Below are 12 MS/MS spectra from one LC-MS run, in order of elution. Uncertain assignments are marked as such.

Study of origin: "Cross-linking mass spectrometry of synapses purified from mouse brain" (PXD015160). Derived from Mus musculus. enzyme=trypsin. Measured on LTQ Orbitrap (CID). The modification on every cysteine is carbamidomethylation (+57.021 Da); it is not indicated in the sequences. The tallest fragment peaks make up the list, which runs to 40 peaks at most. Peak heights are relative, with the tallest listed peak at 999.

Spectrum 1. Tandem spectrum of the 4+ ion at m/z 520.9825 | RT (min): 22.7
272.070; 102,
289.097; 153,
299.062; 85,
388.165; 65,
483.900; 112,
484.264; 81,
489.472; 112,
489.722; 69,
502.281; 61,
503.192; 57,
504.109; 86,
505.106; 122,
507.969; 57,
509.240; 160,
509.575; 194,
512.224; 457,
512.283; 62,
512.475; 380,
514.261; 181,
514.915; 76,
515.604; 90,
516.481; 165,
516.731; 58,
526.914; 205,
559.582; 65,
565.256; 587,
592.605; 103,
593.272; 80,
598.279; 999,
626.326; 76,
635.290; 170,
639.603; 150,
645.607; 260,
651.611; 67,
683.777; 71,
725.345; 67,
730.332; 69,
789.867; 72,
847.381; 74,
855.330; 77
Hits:
1. CQVDEN(-17.03)ERQNGAANHVEK: unlikely
2. CQVDENERQN(-17.03)GAANHVEK: unlikely
3. CQVDENERQ(-17.03)NGAANHVEK: unlikely
The peaks do not settle the modification site.
Observed mass: 2079.901 Da
Ions assigned, assuming the first: b2-17 (272.070), b2 (289.097), b3 (388.165), y13^3 (483.900), b4 (503.192), y4 (512.283), precursor-18^4 (516.481), precursor-17^4 (516.731), y14^3 (526.914), y15^3 (565.256), y16^3 (598.279), y5 (626.326), b17^3 (645.607), b12-18^2 (683.777), y13^2 (725.345), y14^2 (789.867), y15^2 (847.381)

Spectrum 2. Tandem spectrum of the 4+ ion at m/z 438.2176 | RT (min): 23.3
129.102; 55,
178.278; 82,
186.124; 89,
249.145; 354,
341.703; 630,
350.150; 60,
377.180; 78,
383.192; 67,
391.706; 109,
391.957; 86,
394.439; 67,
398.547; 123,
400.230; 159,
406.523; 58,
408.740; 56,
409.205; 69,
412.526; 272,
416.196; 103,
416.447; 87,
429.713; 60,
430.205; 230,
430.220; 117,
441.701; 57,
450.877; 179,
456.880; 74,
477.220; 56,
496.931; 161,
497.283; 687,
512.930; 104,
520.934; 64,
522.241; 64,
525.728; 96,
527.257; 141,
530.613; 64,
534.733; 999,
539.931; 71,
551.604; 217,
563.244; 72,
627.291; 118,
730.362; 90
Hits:
1. PGTRPEDEADGKPPQR: confident
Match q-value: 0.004 | Source protein: Sodium- and chloride-dependent taurine transporter (Slc6a6, O35316) | Species: Mus musculus | Observed mass: 1748.841 Da
Ions assigned: internal-GK (186.124), y4^2 (249.145), y6^2 (341.703), b7^2 (377.180), y3 (400.230), b8^2 (441.701), b13^3 (450.877), b9^2 (477.220), y4 (497.283), b10-18^2 (525.728), b10^2 (534.733), y15^3 (551.604), b11^2 (563.244), b12^2 (627.291)

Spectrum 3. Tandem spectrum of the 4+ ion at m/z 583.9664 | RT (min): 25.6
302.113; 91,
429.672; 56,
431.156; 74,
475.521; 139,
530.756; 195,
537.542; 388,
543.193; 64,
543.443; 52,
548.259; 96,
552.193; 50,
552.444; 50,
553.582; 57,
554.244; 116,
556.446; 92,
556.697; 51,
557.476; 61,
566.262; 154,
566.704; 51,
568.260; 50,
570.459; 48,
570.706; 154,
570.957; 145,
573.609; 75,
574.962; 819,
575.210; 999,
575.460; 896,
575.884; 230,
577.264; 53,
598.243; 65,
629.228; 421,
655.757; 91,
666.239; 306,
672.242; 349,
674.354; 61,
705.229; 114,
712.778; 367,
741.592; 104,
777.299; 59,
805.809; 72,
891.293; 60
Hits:
1. QW(+3.99)ECDGENDCHDHSDEAPK: possible
Observed mass: 2331.836 Da
Ions assigned: b2-17 (302.113), b3-17 (431.156), y12^3 (475.521), y14^3 (537.542), y15^3 (575.884), y10^2 (598.243), y16^3 (629.228), y11^2 (655.757), y17^3 (672.242), b5-18 (705.229), y12^2 (712.778), y13^2 (777.299), y14^2 (805.809), b7-18 (891.293)

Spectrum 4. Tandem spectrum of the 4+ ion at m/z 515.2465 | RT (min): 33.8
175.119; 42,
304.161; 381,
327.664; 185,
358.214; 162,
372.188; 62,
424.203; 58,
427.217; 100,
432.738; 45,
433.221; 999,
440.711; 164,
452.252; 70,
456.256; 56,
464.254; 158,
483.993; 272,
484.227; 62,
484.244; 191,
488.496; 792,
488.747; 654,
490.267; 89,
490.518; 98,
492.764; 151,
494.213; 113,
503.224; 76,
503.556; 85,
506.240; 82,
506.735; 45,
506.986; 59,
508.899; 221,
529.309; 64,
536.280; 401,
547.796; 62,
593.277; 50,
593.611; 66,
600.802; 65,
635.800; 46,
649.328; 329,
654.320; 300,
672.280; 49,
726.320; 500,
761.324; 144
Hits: no peptide assigned
Observed mass: 2056.957 Da

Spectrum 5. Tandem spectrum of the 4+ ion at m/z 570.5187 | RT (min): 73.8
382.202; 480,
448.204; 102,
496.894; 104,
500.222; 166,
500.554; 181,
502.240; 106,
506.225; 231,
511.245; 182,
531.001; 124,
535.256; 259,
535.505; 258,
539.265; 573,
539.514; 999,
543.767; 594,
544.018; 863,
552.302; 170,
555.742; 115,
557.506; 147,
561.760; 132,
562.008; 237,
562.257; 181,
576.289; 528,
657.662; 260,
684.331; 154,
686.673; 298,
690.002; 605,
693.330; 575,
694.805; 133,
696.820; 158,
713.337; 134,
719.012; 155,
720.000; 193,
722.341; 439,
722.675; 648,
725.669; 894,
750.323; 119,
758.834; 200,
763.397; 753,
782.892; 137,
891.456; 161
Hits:
1. NSCSLH(+15.99)YIHPYQPNEYLK: unlikely
Observed mass: 2278.046 Da
Ions assigned: y6^2 (382.202), b12^3 (506.225), y4 (552.302), b9-18^2 (555.742), y9^2 (576.289), y16^3 (693.330), b11^2 (694.805), y17^3 (722.341), y17^3+i (722.675), b12-17^2 (750.323), b12^2 (758.834), y6 (763.397), y12^2 (782.892), y7 (891.456)

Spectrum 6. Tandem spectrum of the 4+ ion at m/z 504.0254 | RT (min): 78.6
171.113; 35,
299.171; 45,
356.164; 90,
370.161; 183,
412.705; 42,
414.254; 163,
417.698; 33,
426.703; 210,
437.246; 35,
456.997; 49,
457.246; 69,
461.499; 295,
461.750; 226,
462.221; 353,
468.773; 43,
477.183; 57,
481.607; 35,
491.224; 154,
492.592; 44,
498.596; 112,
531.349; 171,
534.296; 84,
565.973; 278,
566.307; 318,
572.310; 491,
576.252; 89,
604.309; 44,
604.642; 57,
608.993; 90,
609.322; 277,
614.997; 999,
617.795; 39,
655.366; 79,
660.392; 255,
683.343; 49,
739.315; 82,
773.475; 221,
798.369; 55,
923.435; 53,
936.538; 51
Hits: no peptide assigned
Observed mass: 2012.072 Da

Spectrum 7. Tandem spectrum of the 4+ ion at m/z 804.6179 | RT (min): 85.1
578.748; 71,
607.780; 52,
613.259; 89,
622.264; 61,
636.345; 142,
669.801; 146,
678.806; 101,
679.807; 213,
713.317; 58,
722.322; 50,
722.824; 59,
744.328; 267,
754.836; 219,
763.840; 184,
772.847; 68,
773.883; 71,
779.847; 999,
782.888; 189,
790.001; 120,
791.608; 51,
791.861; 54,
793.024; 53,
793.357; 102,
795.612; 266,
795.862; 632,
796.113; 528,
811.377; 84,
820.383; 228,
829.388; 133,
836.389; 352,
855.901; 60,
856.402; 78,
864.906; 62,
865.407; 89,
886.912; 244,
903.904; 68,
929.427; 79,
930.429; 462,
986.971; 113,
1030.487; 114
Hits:
1. TPSELHN(+0.98)DNFSLSTIAEGSHPNDDPSAPHK: possible
2. TPSELHNDN(+0.98)FSLSTIAEGSHPNDDPSAPHK: unlikely
The peaks do not settle the modification site.
Observed mass: 3214.442 Da
Ions assigned, assuming the first: b10^2 (578.748), y11^2 (607.780), b11-18^2 (613.259), b11^2 (622.264), y6 (636.345), b12-18^2 (669.801), b12^2 (678.806), y13^2 (679.807), b13-18^2 (713.317), b13^2 (722.322), b13^2+i (722.824), y14^2 (744.328), b14-18^2 (763.840), b14^2 (772.847), y15^2 (779.847), b15-18^2 (820.383), b15^2 (829.388), y16^2 (836.389), b16-18^2 (855.901), b16-18^2+i (856.402), b16^2 (864.906), b16^2+i (865.407), y17^2 (886.912), b17^2 (929.427), y18^2 (930.429), y19^2 (986.971), y20^2 (1030.487)

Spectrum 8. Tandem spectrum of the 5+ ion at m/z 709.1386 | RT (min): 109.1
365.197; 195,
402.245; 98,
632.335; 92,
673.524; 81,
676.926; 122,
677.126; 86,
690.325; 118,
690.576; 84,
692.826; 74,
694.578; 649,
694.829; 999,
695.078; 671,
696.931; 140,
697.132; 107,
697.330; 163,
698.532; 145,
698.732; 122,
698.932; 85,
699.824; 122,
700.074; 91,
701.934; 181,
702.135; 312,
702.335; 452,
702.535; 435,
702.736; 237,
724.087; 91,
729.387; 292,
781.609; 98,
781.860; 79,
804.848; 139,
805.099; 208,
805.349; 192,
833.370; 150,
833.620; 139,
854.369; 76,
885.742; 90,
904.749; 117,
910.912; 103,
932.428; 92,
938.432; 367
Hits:
1. SGHSDSN(+0.98)GFAGHINLPDLVQQSHSPAGTPTEGLGR: unlikely
2. SGHSDSNGFAGHIN(+0.98)LPDLVQQSHSPAGTPTEGLGR: unlikely
The peaks do not settle the modification site.
Observed mass: 3540.657 Da
Ions assigned, assuming the first: y7^2 (365.197), y4 (402.245), y6 (632.335), y7 (729.387), b17^2 (854.369), b26^3 (885.742), b27^3 (904.749), b18^2 (910.912), b28^3 (938.432)

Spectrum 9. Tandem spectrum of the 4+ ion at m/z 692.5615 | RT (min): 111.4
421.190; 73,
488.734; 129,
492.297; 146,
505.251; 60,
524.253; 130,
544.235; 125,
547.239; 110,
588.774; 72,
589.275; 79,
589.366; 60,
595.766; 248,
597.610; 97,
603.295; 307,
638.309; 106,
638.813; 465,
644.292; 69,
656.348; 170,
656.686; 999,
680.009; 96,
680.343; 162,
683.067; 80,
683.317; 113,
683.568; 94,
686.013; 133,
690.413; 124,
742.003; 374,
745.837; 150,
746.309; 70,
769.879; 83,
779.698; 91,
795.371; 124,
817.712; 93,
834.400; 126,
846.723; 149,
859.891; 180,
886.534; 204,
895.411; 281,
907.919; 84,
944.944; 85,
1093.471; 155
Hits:
1. DNSNLYMVM(+31.99)EYVAGGEM(+15.99)FSHLRR: unlikely
2. DNSNLYM(+31.99)VMEYVAGGEM(+15.99)FSHLRR: unlikely
The peaks do not settle the modification site.
Observed mass: 2766.217 Da
Ions assigned, assuming the first: b5 (544.235), y10^2 (603.295), y11^2 (638.813), y18^3 (742.003), y13^2 (769.879), y19^3 (779.698), y20^3 (817.712), y14^2 (834.400), y21^3 (846.723)

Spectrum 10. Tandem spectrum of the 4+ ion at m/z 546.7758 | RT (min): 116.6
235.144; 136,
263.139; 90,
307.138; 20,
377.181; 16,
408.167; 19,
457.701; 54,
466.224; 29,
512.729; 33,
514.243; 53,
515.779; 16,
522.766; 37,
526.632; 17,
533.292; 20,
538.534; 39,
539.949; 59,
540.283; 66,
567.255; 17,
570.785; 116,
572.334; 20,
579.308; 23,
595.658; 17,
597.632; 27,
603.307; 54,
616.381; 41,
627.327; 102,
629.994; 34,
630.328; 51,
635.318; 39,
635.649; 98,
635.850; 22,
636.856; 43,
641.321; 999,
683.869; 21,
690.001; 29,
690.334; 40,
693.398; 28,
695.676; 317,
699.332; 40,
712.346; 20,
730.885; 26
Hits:
1. VYNW(+3.99)NHIILLVSDDHEGR: probable
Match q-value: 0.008 | Source protein: Glutamate receptor ionotropic, NMDA 1 (Grin1, P35438) | Species: Mus musculus | Observed mass: 2183.074 Da
Ions assigned: a2 (235.144), b2 (263.139), y5^2 (307.138), b3 (377.181), y7^2 (408.167), y8^2 (457.701), b7^2 (466.224), y9^2 (514.243), b8^2 (522.766), y14^3 (539.949), y14^3+i (540.283), b4 (567.255), y10^2 (570.785), b9^2 (579.308), y15^3 (603.307), y11^2 (627.327), b10^2 (635.850), y16^3 (641.321), y12^2 (683.869), y17^3 (695.676)

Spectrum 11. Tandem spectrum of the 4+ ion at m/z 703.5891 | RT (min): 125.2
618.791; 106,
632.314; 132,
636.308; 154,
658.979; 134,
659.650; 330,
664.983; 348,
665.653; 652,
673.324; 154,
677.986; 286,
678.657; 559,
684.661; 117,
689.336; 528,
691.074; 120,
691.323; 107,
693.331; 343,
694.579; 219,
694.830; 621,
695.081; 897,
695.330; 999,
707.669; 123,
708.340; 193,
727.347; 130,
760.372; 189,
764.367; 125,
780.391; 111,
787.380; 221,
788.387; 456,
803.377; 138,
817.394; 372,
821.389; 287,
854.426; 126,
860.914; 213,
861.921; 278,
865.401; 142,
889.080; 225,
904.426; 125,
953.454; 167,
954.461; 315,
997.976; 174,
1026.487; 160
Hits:
1. SGAFGH(+15.99)LFRPDNFIFGQSGAGNNWAK: unlikely
2. SGAFGHLFRP(+15.99)DNFIFGQSGAGNNWAK: unlikely
The peaks do not settle the modification site.
Observed mass: 2810.327 Da
Ions assigned, assuming the first: y12^2 (618.791), y5 (632.314), b18^3 (665.653), b19^3 (684.661), y6 (689.336), b20^3 (708.340), b21^3 (727.347), y7 (760.372), b14^2 (788.387), b23^3 (803.377), y8 (817.394), b15^2 (861.921), b24^3 (865.401), b25^3 (889.080), y9 (904.426), b17^2 (954.461), b18^2 (997.976), b19^2 (1026.487)

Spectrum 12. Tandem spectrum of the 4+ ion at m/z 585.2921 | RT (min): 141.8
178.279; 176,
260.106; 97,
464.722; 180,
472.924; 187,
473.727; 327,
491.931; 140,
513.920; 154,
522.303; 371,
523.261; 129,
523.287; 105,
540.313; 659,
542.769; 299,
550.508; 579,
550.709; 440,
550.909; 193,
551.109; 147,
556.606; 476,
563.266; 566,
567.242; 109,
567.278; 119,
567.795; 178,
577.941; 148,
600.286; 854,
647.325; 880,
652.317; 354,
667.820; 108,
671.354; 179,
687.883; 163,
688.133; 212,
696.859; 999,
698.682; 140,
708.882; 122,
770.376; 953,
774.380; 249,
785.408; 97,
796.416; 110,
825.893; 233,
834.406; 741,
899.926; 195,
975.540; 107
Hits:
1. QAALGVMQM(+15.99)VEDTLIEHAHTK: probable
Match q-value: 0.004 | Source protein: Insulin-degrading enzyme (Ide, Q9JHR7) | Species: Mus musculus | Observed mass: 2337.139 Da
Ions assigned: internal-MQ (260.106), y13^3 (513.920), b6-18 (522.303), b6-17 (523.287), b6 (540.313), y14^3 (556.606), y15^3 (600.286), y11^2 (647.325), y17^3 (652.317), b7 (671.354), y12^2 (696.859), y13^2 (770.376), y14-17^2 (825.893), y14^2 (834.406), y15^2 (899.926)